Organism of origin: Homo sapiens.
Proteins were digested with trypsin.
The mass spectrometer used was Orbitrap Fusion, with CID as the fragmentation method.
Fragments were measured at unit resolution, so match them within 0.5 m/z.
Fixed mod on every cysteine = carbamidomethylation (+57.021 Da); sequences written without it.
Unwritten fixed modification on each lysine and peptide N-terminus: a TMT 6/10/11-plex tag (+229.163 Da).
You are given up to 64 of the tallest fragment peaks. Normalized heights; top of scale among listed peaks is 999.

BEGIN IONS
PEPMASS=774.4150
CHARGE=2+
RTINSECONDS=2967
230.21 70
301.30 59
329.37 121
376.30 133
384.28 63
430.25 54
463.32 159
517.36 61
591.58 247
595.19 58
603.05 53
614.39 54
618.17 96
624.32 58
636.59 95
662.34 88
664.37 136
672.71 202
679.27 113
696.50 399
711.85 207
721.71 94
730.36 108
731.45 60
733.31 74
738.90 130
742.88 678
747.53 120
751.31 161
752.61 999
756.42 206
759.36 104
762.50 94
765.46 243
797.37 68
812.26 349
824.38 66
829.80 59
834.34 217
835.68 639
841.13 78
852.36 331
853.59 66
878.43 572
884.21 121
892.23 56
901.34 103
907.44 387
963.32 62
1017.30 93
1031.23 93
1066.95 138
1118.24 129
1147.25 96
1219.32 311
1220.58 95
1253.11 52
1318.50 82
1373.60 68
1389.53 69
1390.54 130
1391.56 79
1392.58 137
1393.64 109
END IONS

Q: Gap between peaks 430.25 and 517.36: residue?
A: Here the gap is 87.11, a match for serine (S) with its residue mass of 87.03.

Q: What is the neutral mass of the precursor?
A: 1546.815 Da, found by subtracting 1.00728 from the m/z and multiplying the difference by 2.

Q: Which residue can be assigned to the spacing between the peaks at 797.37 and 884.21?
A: The step is 86.84; serine (S) has residue mass 87.03 and matches it.

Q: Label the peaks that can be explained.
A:
| m/z | ion |
|---|---|
| 696.50 | y6+ |
| 797.37 | y7+ +T |
| 884.21 | y8+ +S |
| 1031.23 | y9+ +F |
| 1118.24 | y10+ +S |
| 1219.32 | y11+ +T |
| 329.37 | b1+ +V |
| 430.25 | b2+ +T |
| 517.36 | b3+ +S |
| 664.37 | b4+ +F |
| 751.31 | b5+ +S |
| 852.36 | b6+ +T |
| 1373.60 | b11+ |
| 384.28 | y3-NH3+ |
| 679.27 | y6-NH3+ |
| 733.31 | b5-H2O+ |
| 834.34 | b6-H2O+ |
| 301.30 | a1+ |
| 824.38 | a6+ |
| 765.46 | precursor-H2O++ |

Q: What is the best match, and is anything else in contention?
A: VTSFSTPPTPER
Estimated confidence: 99%

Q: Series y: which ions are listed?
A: y6, y7, y8, y9, y10 and y11.

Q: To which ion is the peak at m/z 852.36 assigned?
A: m/z 852.36 is identified as b6+, representing the first 6 residues (VTSFST), charge 1+.

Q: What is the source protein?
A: Uncharacterized protein KIAA0930 (KIAA0930, Q6ICG6), residues 285 to 296.

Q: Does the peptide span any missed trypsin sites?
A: Missed sites: 0.